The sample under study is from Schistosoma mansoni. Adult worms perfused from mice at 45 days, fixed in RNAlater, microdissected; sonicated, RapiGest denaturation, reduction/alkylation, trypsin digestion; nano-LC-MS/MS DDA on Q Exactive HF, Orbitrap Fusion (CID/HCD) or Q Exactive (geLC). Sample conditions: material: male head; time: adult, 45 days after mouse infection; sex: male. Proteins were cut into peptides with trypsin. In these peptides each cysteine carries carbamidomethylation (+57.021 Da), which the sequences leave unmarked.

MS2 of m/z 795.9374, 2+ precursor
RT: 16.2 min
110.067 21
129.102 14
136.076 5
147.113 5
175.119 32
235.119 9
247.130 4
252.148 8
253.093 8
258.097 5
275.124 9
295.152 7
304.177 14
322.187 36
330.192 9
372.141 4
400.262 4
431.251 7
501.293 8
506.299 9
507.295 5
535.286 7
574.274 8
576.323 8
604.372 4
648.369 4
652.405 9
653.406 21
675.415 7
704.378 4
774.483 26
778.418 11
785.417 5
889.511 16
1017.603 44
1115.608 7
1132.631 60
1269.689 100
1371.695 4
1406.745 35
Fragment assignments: y1 175.12, internal HH-28 247.13, internal HD 253.09, internal HH 275.12, b3-18 304.18, b3 322.19, b5 574.27, y5 604.37, y6 675.42, y7 774.48, y8 889.51, y9 1017.60, y10-17 1115.61, y10 1132.63, y11 1269.69, y12 1406.75
Match: ALHHDKDVASTLKR (0.99)
Modifications: none | Molecular formula: C68H115N23O21 | Bond coverage: 9 of 13 | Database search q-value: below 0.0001 | Source protein: Dynein light chain (c3412_g1_i1, A0A146MGF5) | Precursor neutral mass: 1589.860 Da